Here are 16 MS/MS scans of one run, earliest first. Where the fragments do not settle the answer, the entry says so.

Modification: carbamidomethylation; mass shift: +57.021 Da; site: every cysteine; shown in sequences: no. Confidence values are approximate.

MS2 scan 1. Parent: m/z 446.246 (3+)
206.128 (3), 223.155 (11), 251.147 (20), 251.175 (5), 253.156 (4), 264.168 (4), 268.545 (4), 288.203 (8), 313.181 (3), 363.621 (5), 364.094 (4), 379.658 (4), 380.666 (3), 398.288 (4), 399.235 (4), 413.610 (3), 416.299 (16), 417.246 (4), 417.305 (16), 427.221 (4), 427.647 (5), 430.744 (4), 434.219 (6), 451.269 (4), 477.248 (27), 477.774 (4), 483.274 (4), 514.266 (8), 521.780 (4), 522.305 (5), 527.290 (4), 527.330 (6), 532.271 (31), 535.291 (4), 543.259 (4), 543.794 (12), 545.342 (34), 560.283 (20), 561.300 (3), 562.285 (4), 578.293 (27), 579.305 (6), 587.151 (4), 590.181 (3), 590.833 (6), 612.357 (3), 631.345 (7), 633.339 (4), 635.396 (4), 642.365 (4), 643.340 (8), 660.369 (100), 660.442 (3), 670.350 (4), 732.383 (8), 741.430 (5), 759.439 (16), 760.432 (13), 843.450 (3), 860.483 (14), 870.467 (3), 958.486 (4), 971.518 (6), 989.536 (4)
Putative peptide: no confident match

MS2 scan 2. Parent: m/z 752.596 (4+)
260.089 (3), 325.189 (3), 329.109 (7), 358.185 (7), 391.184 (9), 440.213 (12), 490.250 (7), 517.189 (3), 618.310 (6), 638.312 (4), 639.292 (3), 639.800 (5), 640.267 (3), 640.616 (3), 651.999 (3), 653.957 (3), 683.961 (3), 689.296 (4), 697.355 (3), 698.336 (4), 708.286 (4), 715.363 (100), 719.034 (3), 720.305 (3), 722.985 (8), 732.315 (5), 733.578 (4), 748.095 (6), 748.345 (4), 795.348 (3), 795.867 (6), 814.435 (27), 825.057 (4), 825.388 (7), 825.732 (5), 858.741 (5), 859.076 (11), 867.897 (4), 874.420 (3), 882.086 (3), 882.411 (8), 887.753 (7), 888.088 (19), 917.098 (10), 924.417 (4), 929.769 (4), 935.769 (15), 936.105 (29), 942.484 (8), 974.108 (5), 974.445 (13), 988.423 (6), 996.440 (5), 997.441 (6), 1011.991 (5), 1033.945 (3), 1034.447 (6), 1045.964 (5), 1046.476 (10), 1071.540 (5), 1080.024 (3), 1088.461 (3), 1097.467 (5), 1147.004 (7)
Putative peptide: no reliable match

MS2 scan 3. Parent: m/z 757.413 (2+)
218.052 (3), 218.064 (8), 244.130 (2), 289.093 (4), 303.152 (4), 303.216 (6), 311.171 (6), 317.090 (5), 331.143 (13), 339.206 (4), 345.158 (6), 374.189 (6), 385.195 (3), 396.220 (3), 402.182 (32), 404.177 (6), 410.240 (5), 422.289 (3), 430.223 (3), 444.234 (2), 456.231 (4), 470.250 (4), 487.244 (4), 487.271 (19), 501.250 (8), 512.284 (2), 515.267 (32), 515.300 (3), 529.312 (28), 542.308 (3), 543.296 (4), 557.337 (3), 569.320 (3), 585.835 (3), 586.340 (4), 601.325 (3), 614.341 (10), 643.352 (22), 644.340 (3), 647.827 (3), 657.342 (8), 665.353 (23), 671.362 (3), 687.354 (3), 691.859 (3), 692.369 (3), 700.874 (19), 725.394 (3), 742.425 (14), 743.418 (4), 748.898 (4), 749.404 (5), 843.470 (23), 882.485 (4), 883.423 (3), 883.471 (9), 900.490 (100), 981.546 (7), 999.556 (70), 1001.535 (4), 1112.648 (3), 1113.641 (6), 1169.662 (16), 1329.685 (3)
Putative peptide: LACGIVGTVNPEK[+27.9949]K 0.80; alternatively none of these 0.20
Peak identities: {"y4": 529.31, "y5": 643.35, "y6": 742.43, "y7": 843.47, "y8": 900.49, "y9": 999.56, "y10": 1112.65, "y11": 1169.66, "y12": 1329.69, "y12 2+": 665.35, "y13 2+": 700.87, "b3": 345.16, "b4": 402.18, "b5": 515.27, "b6": 614.34, "b7": 671.36, "y4-NH3": 512.28, "y6-NH3": 725.39, "y8-H2O": 882.49, "y8-NH3": 883.47, "y9-H2O": 981.55, "y13-H2O 2+": 691.86, "y13-NH3 2+": 692.37, "a4": 374.19, "a6": 586.34, "prec-NH3 2+": 748.90, "int. CG": 218.06, "prec-NH3 2+ isotope": 749.40}

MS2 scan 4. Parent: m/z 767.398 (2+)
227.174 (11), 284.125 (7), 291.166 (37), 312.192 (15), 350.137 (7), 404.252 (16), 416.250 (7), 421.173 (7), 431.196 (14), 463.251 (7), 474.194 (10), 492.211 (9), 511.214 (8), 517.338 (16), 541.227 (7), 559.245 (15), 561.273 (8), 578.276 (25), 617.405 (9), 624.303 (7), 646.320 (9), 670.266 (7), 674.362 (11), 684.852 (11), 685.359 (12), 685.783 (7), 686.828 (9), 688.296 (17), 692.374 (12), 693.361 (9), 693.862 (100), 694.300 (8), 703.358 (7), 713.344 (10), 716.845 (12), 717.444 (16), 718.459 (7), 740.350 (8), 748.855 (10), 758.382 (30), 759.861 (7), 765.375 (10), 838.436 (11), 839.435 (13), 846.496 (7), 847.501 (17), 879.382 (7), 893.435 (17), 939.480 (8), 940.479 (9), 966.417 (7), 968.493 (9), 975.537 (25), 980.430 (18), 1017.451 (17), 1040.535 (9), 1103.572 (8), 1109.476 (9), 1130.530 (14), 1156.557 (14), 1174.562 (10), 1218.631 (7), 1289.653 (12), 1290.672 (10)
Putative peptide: unidentified

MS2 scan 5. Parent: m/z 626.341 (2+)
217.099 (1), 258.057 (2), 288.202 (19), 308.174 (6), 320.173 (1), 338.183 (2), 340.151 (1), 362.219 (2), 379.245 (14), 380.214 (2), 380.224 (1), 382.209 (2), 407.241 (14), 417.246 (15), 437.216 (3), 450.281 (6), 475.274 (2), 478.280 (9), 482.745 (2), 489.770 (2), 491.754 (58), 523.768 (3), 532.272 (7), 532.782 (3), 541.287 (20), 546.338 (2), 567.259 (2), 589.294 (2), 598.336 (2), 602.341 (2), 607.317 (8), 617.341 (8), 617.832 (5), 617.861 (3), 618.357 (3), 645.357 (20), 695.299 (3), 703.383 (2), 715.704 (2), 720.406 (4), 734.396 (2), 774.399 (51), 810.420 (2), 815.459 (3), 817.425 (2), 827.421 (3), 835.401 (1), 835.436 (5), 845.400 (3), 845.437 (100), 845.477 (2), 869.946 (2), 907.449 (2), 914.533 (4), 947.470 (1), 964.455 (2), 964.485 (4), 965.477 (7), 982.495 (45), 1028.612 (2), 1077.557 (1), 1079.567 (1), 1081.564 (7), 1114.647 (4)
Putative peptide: HGLT[+27.9949]VALDELR 0.90
Share of listed intensity explained: 21%
Residues the ladder does not order: H1-L3, V5-A6
Peak identities: {"y2": 288.20, "y3": 417.25, "y4": 532.27, "y5": 645.36, "y7": 815.46, "b3": 308.17, "b4": 437.22, "b6": 607.32, "b7": 720.41, "b8": 835.44, "b9": 964.49, "b9 2+": 482.75, "b10": 1077.56, "b8-H2O": 817.43, "prec-H2O 2+": 617.34, "prec-NH3 2+": 617.83}

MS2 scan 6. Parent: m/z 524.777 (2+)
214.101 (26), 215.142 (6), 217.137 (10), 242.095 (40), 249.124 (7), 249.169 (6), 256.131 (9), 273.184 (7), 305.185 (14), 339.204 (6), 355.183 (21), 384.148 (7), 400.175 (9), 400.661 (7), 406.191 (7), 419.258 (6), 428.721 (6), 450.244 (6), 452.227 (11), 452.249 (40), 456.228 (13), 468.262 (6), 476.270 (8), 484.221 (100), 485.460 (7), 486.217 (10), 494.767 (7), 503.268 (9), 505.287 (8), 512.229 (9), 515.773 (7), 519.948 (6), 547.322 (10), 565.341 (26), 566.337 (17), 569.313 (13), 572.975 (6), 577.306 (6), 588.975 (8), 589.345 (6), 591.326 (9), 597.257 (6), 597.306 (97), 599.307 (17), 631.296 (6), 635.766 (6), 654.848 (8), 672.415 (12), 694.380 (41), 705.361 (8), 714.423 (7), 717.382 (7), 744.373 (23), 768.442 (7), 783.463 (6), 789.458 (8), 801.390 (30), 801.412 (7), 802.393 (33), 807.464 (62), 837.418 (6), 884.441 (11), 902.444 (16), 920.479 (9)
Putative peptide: not identified

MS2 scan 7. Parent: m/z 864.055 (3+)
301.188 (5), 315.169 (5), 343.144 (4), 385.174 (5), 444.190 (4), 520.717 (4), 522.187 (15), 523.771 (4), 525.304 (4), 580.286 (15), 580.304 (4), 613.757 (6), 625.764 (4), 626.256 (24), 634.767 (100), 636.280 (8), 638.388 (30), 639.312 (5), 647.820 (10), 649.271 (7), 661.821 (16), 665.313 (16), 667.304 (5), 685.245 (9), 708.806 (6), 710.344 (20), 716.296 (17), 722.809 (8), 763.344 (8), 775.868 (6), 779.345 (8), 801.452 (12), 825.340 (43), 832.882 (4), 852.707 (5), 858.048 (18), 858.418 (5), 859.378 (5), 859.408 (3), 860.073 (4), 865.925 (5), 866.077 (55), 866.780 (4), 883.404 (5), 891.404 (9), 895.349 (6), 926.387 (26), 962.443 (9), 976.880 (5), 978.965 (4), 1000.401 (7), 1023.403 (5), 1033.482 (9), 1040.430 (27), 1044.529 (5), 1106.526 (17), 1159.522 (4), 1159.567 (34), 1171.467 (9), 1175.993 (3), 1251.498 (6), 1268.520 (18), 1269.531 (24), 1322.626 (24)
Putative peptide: unassigned

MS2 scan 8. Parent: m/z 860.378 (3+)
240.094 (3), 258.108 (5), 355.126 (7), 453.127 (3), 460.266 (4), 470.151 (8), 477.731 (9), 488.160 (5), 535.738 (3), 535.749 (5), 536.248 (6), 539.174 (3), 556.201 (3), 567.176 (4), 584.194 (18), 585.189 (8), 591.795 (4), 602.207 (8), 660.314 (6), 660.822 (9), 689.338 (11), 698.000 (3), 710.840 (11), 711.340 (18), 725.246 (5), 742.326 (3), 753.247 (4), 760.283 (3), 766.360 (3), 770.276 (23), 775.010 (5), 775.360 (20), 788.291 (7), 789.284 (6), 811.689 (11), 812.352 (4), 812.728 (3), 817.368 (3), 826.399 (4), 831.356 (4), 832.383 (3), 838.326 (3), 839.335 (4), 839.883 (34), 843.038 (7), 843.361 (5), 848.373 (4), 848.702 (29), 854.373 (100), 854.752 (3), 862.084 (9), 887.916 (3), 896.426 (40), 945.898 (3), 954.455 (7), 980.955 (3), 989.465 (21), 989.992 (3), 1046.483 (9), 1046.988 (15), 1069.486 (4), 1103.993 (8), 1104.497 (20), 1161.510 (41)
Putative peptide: unknown

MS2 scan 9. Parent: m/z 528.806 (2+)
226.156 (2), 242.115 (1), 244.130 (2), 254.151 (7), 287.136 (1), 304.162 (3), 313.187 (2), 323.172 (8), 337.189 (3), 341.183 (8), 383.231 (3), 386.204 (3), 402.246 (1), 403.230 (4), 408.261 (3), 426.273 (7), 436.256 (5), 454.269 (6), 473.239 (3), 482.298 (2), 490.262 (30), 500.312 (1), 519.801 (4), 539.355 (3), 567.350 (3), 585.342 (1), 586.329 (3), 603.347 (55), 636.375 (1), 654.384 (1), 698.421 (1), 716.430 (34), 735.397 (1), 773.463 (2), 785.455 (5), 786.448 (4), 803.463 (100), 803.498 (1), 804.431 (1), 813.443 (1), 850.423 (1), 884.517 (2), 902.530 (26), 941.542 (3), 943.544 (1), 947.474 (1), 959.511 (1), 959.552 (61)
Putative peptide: PGVSLLSVER 0.99
Share of listed intensity explained: 93%
Residues the ladder does not order: E9-R10
Peak identities: {"y2": 304.16, "y3": 403.23, "y4": 490.26, "y5": 603.35, "y6": 716.43, "y7": 803.46, "y8": 902.53, "y9": 959.55, "b3": 254.15, "b4": 341.18, "b5": 454.27, "b6": 567.35, "b7": 654.38, "y2-NH3": 287.14, "y3-NH3": 386.20, "y4-NH3": 473.24, "y5-H2O": 585.34, "y6-H2O": 698.42, "y7-H2O": 785.46, "y8-H2O": 884.52, "y9-H2O": 941.54, "b4-H2O": 323.17, "b5-H2O": 436.26, "b7-H2O": 636.38, "a3": 226.16, "a4": 313.19, "a5": 426.27, "a6": 539.36, "prec-H2O 2+": 519.80, "int. GVS": 244.13}

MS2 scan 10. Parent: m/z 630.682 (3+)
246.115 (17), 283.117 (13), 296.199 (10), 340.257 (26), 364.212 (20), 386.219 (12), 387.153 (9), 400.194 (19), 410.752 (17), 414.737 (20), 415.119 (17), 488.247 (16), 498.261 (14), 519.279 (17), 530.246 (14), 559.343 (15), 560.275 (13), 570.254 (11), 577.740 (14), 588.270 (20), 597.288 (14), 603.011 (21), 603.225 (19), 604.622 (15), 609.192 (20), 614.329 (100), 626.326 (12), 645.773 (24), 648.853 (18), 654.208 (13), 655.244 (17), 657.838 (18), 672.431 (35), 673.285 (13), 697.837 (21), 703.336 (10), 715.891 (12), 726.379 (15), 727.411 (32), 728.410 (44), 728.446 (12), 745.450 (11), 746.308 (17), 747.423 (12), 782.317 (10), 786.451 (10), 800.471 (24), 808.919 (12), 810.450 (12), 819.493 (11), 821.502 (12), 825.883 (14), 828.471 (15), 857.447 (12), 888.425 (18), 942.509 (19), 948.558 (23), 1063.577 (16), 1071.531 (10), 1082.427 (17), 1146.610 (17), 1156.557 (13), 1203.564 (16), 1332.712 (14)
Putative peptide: not identified

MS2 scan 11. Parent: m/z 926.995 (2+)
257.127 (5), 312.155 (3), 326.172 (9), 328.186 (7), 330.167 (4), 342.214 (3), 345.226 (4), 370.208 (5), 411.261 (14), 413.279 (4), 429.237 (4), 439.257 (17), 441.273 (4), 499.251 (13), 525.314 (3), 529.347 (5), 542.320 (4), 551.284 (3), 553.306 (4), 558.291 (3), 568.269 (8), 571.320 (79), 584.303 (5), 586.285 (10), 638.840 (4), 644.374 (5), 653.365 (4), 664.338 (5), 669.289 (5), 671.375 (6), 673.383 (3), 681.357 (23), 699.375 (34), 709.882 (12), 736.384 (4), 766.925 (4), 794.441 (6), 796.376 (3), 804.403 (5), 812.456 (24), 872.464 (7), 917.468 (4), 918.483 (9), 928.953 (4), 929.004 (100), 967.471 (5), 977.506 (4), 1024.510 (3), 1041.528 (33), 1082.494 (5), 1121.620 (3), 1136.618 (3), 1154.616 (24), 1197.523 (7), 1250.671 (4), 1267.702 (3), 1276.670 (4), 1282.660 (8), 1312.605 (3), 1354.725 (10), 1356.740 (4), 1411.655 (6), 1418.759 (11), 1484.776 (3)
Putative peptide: no confident match

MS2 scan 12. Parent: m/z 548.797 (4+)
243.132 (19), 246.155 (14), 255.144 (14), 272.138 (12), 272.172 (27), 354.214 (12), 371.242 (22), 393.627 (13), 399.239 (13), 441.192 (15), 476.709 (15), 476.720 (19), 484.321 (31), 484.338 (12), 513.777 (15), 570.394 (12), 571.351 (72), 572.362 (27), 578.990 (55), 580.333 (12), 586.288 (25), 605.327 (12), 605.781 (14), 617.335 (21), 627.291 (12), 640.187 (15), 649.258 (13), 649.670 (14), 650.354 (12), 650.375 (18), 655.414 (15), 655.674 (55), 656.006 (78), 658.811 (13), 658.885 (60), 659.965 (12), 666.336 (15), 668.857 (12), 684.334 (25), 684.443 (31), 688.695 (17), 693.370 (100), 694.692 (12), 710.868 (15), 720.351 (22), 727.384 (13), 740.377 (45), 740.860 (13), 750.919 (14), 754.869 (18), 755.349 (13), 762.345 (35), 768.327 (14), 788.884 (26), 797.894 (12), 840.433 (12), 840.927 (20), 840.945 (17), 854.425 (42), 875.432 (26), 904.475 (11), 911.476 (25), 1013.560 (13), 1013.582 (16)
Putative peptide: LLDDFRDFRPTMLSIVPR as its M+1 isotope 0.99
Share of listed intensity explained: 50%
Residues the ladder does not order: F5-D7, F8-R9, P10-M12, P17-R18
Peak identities: {"y2": 272.17, "y3": 371.24, "y4": 484.32, "y5": 571.35, "y6": 684.44, "y9": 1013.58, "y11 2+": 658.89, "y14 3+": 578.99, "y15 3+": 617.34, "y16 3+": 655.67, "y17 3+": 693.37, "b7": 875.43, "b14 2+": 854.43, "y2-NH3": 255.14, "y3-NH3": 354.21, "y7-H2O 2+": 399.24, "y11-NH3 2+": 650.38, "b5-H2O": 586.29, "int. RD": 272.14, "y16 3+ isotope": 656.01}

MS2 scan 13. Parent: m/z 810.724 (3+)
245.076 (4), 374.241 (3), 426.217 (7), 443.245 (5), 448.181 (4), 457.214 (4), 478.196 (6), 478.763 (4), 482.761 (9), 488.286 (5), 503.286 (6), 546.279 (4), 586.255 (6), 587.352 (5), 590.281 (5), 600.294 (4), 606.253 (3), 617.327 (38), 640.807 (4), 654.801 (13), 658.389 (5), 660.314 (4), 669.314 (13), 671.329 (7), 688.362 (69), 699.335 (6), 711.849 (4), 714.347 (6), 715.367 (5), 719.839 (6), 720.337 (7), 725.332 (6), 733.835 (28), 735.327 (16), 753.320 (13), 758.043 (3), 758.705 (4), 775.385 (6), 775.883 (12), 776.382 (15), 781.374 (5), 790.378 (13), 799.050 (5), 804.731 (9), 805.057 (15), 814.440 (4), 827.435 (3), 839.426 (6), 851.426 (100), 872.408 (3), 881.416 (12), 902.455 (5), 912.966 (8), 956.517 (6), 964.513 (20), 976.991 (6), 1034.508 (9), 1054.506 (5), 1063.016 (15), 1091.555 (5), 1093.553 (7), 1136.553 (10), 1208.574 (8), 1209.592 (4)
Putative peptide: no peptide assigned

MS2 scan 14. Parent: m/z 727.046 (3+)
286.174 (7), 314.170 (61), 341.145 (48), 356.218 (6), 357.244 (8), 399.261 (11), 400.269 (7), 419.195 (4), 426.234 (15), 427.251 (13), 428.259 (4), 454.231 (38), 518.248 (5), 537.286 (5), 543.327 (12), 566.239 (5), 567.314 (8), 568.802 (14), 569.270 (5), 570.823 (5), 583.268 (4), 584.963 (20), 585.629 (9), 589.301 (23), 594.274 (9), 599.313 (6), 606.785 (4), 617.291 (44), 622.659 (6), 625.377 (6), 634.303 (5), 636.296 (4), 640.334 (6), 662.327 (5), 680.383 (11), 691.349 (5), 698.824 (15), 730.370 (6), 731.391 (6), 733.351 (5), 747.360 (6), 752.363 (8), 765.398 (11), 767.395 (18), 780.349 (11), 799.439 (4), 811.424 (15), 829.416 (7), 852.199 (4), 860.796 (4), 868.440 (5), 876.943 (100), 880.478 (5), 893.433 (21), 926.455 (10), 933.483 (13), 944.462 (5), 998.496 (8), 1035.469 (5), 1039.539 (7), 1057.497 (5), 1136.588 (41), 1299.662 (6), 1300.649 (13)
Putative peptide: unknown

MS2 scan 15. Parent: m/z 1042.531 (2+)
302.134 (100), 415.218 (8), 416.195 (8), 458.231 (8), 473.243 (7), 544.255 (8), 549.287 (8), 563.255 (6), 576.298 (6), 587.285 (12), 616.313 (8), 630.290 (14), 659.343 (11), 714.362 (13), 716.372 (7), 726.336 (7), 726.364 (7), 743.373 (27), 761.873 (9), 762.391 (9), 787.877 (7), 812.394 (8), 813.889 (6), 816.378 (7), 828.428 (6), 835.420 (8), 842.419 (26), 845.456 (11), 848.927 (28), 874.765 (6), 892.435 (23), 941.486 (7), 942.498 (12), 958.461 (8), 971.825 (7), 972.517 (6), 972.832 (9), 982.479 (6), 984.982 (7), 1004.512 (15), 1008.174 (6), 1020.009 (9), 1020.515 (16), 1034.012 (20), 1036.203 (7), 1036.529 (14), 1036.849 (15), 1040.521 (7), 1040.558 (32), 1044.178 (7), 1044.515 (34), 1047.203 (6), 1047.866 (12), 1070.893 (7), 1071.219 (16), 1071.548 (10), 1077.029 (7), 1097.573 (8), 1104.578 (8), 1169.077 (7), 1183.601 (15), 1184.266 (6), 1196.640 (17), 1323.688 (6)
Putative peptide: CALAQGVQIVGVNDPFIPAD 0.90
Share of listed intensity explained: 32%
Residues the ladder does not order: C1-A4, G6-I9, N13-D14, P15-F16, P18-D20
Peak identities: {"y3": 302.13, "y4": 415.22, "y6": 659.34, "y10": 1044.52, "b4": 416.20, "b5": 544.26, "b9": 941.49, "b10": 1040.56, "b11": 1097.57, "b12": 1196.64, "prec-NH3 2+": 1034.01}

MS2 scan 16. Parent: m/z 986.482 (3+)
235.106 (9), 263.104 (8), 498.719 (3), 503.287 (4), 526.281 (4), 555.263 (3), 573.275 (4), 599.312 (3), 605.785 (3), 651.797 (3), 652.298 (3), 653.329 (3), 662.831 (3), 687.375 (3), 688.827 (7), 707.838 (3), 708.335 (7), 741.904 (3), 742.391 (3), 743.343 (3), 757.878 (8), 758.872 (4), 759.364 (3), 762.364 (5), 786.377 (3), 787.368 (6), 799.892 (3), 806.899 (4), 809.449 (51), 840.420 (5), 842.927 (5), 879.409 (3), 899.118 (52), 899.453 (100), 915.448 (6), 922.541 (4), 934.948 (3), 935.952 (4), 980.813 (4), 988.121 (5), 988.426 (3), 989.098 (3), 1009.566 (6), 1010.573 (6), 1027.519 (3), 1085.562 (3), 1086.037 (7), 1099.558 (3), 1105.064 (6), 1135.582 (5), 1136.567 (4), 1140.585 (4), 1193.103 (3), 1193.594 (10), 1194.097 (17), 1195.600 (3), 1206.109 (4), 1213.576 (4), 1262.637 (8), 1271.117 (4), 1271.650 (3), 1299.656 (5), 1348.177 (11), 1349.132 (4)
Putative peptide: N[+0.9840]FPGGVDVFNQLADYFYSIPISIDHK 0.85; alternatively none of these 0.15
Share of listed intensity explained: 61%
Residues the ladder does not order: N1-F2, G5-V6, F9-Y17, P20-I21, S22-K26
Peak identities: {"y5": 599.31, "y7": 809.45, "y8": 922.54, "y9": 1009.57, "y18 2+": 1086.04, "y19 2+": 1135.58, "y20 2+": 1193.10, "y22 2+": 1271.12, "y23 2+": 1299.66, "y24 2+": 1348.18, "y24 3+": 899.12, "b2": 263.10, "b6": 573.28, "b8": 787.37, "y22-NH3 2+": 1262.64, "b6-H2O": 555.26, "a2": 235.11, "prec-NH3 3+": 980.81, "y24 3+ isotope": 899.45, "y9 isotope": 1010.57}

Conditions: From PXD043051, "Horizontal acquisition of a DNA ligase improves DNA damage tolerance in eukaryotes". The specimen is from Adineta vaga. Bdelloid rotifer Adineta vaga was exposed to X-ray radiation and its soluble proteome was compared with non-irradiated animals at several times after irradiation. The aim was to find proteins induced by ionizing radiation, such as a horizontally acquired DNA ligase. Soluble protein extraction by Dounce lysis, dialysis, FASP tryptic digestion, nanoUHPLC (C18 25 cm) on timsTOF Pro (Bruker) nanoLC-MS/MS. Sample conditions: material: whole animal soluble protein extract. The digest was prepared with trypsin. MS used: timsTOF Pro.